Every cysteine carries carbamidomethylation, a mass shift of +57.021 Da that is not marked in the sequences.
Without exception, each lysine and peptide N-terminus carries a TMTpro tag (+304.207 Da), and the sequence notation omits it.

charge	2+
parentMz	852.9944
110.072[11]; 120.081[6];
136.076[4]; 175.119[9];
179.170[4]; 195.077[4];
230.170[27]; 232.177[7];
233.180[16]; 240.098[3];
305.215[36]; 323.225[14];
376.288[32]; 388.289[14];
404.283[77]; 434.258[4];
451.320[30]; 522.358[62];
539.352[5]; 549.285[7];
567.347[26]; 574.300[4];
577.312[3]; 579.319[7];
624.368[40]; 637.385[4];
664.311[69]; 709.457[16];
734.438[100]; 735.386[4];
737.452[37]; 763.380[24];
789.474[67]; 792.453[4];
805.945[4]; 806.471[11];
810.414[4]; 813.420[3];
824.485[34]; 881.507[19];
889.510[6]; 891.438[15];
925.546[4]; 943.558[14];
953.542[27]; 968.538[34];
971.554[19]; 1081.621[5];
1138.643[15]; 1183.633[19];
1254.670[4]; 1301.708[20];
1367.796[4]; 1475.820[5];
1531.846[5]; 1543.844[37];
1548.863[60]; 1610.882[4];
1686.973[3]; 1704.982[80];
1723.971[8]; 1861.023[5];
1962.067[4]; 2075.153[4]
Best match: VYGISFPDAK (confidence 0.99)
Modifications: only the fixed ones
Formula: C68[13C]14H127N13[15N]4O21
Mass error: -0.1 ppm
Matched intensity: 62%
Backbone bonds with an ion: 9 of 9
Protein match: threonine--tRNA ligase (TARS, A0A9F2R9Y3)
Taxon: Python bivittatus
Observed mass: 1703.974 Da
Stretches of unproven order: none
Fragment assignments:
120.081,imm. F
136.076,imm. Y
305.215,tag ion
376.288,a(1)
404.283,b(1)
451.320,y(1)
522.358,y(2)
539.352,a(2)
567.347,b(2)
624.368,b(3)
637.385,y(3)
709.457,a(4)
734.438,y(4)
737.452,b(4)
806.471,b(5)-H2O
824.485,b(5)
881.507,y(5)
943.558,a(6)
953.542,b(6)-H2O
968.538,y(6)
971.554,b(6)
1081.621,y(7)
1138.643,y(8)
1183.633,b(8)
1254.670,b(9)
1301.708,y(9)
1704.982,precursor

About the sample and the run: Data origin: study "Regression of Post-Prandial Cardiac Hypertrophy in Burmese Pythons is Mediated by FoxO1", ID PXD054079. The sample originates from Python bivittatus. Peptides were produced with trypsin as the protease. The data come from Q Exactive HF-X. Where isotope peaks gave a fragment's charge, it was converted to its singly charged m/z.